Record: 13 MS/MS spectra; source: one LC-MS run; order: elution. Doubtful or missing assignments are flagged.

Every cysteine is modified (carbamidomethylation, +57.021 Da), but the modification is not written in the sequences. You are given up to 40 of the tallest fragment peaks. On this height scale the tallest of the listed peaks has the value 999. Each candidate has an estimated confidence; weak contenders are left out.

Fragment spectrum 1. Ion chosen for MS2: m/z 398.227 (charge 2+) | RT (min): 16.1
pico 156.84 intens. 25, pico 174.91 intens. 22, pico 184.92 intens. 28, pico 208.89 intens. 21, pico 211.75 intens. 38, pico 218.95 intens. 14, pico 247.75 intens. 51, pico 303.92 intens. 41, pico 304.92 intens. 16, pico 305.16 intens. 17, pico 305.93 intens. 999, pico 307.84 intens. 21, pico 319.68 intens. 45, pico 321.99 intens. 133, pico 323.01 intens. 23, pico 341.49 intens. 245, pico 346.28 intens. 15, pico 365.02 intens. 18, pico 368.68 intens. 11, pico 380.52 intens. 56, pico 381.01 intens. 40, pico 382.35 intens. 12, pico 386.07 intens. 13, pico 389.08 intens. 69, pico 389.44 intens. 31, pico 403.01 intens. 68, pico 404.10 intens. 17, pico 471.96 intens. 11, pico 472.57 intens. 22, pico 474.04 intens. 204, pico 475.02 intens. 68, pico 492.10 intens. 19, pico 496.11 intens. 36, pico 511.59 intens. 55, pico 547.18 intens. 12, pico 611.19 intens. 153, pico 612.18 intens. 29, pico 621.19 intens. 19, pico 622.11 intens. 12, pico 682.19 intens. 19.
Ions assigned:
305.93,y5++
341.49,y6++
474.04,y4
611.19,y5
321.99,b3
389.08,parent-H2O++
475.02,y4 iso1
403.01,y3
612.18,y5 iso1
184.92,b2
174.91,y1
492.10,b5
621.19,b6
404.10,y3 iso1
Interpretation: IAHAVER - 0.75 or LAHAVER - 0.15
These differ only by I and L, which have the same mass.

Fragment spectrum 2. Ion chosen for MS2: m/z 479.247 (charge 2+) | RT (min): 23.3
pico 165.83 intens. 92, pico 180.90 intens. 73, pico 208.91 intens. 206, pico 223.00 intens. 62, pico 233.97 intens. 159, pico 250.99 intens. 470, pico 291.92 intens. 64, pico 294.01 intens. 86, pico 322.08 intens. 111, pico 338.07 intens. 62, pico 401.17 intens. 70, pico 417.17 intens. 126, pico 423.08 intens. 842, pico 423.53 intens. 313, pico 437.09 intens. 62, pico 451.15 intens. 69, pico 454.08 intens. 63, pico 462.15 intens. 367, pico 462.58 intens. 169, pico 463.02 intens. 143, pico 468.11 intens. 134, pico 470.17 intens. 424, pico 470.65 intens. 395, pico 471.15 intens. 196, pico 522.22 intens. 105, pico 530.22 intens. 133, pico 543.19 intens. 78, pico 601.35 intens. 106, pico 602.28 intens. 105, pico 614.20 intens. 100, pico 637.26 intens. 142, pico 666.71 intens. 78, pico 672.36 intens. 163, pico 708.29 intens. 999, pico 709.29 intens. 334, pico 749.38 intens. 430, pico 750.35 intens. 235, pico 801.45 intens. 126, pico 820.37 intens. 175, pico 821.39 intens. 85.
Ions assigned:
749.38,y6
470.17,parent-H2O++
750.35,y6 iso1
208.91,b2
820.37,y7
821.39,y7 iso1
180.90,a2
338.07,b3-H2O
Interpretation: HAFENAIR - 0.60

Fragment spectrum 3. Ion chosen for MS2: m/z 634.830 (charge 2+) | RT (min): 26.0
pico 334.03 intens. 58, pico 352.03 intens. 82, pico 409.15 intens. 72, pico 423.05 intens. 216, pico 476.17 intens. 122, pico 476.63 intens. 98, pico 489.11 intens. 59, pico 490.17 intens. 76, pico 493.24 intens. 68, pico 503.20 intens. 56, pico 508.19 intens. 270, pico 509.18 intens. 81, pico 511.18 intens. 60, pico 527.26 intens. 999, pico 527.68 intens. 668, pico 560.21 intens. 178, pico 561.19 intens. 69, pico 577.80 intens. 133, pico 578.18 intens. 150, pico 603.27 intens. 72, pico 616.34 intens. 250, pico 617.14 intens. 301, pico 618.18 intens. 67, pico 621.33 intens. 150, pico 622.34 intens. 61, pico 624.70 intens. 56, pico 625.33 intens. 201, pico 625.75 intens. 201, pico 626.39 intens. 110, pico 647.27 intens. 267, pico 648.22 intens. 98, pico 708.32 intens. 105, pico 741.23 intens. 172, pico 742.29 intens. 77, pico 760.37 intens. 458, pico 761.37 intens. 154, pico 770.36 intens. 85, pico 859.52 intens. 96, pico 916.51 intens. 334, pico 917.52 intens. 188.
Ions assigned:
625.33,y6-NH3
625.75,parent-H2O++
741.23,b8-NH3
770.36,y8
742.29,b8-NH3 iso1
511.18,y5
Interpretation: LGLSQGAMHGAAR - 0.65

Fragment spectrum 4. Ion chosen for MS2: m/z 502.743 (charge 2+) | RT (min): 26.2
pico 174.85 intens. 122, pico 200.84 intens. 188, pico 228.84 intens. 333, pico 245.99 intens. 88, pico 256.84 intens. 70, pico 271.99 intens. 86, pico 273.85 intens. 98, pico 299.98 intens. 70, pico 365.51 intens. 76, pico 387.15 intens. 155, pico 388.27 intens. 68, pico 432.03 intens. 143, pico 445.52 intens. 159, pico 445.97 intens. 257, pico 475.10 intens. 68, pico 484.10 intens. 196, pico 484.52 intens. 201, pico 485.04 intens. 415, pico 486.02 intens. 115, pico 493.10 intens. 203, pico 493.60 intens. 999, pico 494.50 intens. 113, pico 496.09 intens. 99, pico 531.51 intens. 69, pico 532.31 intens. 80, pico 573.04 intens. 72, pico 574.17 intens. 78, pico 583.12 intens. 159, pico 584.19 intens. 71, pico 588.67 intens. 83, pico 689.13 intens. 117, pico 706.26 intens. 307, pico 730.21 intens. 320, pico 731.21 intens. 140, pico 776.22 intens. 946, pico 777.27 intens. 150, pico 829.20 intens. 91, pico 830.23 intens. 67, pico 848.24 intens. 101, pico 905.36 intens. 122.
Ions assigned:
493.60,parent-H2O++
776.22,y7
228.84,b2
484.10,b5-H2O
200.84,a2
777.27,y7 iso1
432.03,y3
174.85,y1
905.36,y8
689.13,y6
245.99,y2
574.17,y5
573.04,b6
Interpretation: VESDAAWAR - 0.95
PTMs: none
Bond coverage: 7 of 8
Protein: Putative integral membrane protein (DLJ82_7520, A0A2Z4YTP5)
Position in protein: 141-149
Residues whose order the peaks leave open: none

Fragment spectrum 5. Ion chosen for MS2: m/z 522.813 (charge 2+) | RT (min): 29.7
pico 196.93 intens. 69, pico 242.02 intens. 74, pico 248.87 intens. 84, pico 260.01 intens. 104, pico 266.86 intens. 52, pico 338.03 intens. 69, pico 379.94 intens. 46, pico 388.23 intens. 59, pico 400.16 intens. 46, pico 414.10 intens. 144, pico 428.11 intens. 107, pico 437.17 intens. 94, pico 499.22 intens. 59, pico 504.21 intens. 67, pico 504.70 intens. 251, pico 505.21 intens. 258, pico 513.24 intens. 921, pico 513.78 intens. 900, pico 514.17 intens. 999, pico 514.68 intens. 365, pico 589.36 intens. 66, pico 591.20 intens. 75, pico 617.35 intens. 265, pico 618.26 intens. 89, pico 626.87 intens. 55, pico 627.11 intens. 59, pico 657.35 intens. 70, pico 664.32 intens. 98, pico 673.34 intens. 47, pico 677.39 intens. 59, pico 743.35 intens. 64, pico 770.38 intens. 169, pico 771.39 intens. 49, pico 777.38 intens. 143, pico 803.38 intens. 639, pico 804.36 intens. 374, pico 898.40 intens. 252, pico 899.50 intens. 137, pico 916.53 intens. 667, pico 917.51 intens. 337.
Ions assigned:
514.17,parent-H2O++
916.53,y7
803.38,y6
804.36,y6 iso1
917.51,y7 iso1
617.35,y5
898.40,b7
770.38,b6
899.50,b7 iso1
428.11,b3
618.26,y5 iso1
242.02,b2
657.35,b5
388.23,y3
499.22,y4-NH3
771.39,b6 iso1
400.16,a3
Interpretation: KLWTQLQK - 0.90
PTMs: none
Bond coverage: 6 of 7
Residues whose order the peaks leave open: T4-Q5

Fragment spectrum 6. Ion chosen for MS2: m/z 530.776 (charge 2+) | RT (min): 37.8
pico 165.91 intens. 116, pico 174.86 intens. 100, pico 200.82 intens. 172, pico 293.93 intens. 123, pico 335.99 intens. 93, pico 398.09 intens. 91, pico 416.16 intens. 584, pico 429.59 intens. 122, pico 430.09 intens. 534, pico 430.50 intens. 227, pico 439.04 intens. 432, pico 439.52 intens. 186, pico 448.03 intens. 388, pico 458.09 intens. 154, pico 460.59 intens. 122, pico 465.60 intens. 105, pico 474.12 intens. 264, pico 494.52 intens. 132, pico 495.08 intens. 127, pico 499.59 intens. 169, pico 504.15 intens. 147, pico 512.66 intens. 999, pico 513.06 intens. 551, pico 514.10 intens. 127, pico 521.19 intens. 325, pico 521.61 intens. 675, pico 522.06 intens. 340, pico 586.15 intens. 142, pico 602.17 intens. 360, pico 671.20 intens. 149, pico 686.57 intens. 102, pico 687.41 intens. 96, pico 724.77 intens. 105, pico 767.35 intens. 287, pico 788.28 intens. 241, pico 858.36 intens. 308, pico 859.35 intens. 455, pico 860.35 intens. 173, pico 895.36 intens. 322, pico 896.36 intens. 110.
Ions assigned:
521.61,parent-H2O++
430.09,y8++
858.36,y8
474.12,b5
458.09,y4
174.86,y1 or a2
Interpretation: MATVAESVPR - 0.35

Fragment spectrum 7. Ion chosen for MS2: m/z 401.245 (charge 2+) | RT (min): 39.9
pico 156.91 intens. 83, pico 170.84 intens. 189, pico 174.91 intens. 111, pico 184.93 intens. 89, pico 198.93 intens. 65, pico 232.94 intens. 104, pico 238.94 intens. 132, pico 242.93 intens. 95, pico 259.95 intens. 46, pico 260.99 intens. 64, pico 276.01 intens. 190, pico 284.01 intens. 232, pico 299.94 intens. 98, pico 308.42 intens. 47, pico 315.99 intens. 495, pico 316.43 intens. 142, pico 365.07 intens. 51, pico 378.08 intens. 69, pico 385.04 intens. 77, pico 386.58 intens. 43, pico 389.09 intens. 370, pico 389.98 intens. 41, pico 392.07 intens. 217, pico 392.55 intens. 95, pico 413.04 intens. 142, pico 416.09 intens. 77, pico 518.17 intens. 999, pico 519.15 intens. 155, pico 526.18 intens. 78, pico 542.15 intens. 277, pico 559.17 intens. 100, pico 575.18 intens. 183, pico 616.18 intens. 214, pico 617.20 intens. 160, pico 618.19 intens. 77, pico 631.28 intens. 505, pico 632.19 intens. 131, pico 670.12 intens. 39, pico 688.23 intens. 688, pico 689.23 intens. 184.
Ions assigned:
518.17,y4
688.23,y6
631.28,y5
315.99,y5++
389.09,y3
284.01,b3
392.07,parent-H2O++
170.84,b2
689.23,y6 iso1
519.15,y4 iso1
413.04,b4
632.19,y5 iso1
174.91,y1
156.91,y1-H2O
385.04,a4
389.98,y3 iso1
Interpretation: LGIETLR - 0.50 or ALVEITR - 0.10 or ALDLLTR - 0.10
More than one peptide fits the precursor and some of the fragments.

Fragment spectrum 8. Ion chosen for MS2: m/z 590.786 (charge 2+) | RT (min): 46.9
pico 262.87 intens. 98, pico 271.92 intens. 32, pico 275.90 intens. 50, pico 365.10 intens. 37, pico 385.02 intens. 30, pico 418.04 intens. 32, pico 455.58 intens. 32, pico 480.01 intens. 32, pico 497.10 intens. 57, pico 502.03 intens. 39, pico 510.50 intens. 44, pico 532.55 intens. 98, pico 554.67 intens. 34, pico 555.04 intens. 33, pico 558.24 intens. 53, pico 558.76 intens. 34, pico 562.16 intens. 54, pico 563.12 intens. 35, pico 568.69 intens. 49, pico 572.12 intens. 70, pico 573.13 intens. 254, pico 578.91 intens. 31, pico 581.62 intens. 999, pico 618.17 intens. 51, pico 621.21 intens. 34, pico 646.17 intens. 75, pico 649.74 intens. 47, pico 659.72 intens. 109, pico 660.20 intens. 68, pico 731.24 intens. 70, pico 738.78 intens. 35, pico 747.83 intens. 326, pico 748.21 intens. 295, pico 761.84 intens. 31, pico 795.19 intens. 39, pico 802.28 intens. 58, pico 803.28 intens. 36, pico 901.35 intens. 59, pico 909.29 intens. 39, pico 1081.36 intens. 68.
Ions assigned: none made
Interpretation: no confident match

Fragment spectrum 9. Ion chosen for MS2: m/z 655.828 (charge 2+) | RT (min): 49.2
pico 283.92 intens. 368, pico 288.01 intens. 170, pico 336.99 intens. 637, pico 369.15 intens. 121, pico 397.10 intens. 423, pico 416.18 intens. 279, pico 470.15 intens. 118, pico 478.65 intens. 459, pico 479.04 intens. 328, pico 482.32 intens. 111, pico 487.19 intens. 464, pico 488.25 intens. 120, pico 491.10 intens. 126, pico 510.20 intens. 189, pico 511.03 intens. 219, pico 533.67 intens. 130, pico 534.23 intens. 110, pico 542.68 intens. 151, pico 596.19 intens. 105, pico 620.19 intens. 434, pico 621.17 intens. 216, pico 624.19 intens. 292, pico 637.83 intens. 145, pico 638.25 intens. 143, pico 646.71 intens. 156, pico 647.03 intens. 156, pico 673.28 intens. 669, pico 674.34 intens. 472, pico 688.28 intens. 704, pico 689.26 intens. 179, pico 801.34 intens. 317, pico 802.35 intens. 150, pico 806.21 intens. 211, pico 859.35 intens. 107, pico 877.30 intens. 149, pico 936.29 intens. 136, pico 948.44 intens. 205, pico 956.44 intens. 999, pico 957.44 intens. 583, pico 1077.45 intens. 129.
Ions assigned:
956.44,y8
673.28,y5
336.99,b3-H2O or y5++
957.44,y8 iso1
487.19,y4
478.65,y8++
620.19,b6-H2O
416.18,y3
806.21,b7-H2O
288.01,y2
646.71,parent-H2O++
542.68,y9++
802.35,y6
877.30,b8-H2O
638.25,b6
491.10,b5-H2O
488.25,y4 iso1
470.15,y4-NH3
859.35,y7
Interpretation: EPQPGEWAQLR - 0.99
PTMs: none
Bond coverage: 8 of 10
Residues whose order the peaks leave open: E1-P2, L10-R11

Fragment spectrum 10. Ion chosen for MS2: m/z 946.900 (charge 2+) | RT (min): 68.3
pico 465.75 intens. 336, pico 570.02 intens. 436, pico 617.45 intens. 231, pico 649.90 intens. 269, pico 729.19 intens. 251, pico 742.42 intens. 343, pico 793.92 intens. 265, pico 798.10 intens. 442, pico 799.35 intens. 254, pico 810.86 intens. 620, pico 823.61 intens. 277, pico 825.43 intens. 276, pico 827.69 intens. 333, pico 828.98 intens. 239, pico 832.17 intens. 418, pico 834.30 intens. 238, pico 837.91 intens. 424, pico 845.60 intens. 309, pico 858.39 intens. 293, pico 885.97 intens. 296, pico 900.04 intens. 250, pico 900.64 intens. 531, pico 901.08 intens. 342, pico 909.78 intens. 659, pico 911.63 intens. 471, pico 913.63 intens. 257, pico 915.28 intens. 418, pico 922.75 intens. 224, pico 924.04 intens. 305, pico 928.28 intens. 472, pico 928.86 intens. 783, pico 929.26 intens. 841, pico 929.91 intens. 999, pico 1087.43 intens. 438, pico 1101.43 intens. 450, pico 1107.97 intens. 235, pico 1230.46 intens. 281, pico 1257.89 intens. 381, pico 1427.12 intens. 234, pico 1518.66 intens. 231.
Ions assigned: none made
Interpretation: unknown

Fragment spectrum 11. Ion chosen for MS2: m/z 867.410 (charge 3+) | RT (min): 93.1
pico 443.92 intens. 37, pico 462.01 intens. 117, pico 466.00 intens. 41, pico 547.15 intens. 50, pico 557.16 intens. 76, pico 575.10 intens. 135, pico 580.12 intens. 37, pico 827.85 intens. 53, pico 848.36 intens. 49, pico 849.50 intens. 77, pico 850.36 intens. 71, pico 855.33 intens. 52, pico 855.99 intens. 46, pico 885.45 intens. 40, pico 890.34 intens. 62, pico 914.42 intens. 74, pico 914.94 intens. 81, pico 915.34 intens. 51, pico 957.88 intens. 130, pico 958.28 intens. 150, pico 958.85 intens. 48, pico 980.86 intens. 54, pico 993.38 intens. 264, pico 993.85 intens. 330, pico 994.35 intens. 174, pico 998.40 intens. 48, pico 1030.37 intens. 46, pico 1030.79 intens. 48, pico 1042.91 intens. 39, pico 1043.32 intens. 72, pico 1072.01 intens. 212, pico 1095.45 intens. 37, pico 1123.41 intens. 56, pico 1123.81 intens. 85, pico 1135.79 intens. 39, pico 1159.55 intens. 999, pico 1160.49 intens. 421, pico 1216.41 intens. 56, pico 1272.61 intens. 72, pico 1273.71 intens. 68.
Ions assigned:
993.85,y19++
1072.01,y21++
958.28,y18++
914.94,y17++
849.50,b19-H2O++
1043.32,y20++
998.40,y8
885.45,y7
1135.79,y22++
Interpretation: ADGSQGVASGAAMADAEIIAMNWHVK - 0.90
PTMs: none
Bond coverage: 8 of 25
Protein: BMP family ABC transporter substrate-binding protein (HLI17_22795, A0A7Y2R7Y1)
Position in protein: 332-357
Residues whose order the peaks leave open: A1-S4, G10-I18, A20-K26

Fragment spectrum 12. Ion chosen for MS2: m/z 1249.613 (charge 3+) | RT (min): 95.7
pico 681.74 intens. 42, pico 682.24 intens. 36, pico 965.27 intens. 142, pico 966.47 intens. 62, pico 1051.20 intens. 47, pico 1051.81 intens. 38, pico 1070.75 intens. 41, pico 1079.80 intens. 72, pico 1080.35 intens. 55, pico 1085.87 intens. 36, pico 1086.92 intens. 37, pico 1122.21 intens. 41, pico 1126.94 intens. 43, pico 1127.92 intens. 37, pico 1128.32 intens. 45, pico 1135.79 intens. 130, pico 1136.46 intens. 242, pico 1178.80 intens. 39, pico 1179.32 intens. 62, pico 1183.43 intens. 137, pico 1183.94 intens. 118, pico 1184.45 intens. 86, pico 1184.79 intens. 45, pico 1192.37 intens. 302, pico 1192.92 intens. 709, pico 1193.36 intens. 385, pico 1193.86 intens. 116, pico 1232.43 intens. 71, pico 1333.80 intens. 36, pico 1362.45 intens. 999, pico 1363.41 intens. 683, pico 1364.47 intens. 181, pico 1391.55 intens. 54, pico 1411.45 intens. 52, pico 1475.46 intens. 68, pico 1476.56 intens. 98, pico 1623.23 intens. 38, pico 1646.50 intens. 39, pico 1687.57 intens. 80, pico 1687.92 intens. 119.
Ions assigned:
1362.45,y13
1192.92,b21++
1363.41,y13 iso1
1136.46,b20++
965.27,y9
1183.43,b21-H2O++
1687.57,b31++
1079.80,b19++
1475.46,y14
1080.35,y10
1411.45,b12
1126.94,b20-H2O++
681.74,y13++
1623.23,b30++
Interpretation: VQSPYIQPMDHDPQFVFAGLIPGQDPQPAAQPEK as its M+1 isotope - 0.75 or VLSPYIQPM(+15.99)DHDPQFVFAGLIPGQDPQPAAQPEK - 0.15
More than one peptide fits the precursor and some of the fragments.

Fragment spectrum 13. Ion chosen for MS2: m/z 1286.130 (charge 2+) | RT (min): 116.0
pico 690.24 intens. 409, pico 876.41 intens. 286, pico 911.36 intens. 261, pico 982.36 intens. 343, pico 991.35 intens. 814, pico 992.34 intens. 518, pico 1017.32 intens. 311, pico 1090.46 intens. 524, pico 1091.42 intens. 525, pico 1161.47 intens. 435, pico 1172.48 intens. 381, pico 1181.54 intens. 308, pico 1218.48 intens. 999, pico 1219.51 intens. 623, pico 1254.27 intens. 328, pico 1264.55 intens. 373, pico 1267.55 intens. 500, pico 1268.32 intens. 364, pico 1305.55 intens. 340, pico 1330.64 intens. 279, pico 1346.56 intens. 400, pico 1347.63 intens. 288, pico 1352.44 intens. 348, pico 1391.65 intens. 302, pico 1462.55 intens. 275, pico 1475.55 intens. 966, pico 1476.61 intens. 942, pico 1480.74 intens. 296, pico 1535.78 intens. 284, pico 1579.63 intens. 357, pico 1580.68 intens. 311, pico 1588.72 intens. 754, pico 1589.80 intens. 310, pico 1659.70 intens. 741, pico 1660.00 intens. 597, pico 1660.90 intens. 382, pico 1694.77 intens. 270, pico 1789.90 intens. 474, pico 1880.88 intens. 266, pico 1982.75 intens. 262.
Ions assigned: none made
Interpretation: no reliable match

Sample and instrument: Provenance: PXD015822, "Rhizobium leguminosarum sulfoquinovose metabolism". Biological source: Rhizobium cf. leguminosarum. Whole-cell lysates in SDS buffer, acetone precipitation, urea/thiourea resuspension, TCEP reduction, chloroacetamide alkylation, overnight trypsin digestion, C18 StageTip cleanup; label-free DDA on LTQ Orbitrap Elite. Sample conditions: material: whole cell lysate; treatment: sulfoquinovose. enzyme=trypsin. Instrument: LTQ Orbitrap Elite; fragmentation: CID. The fragment scans are low resolution (about ±0.5 m/z).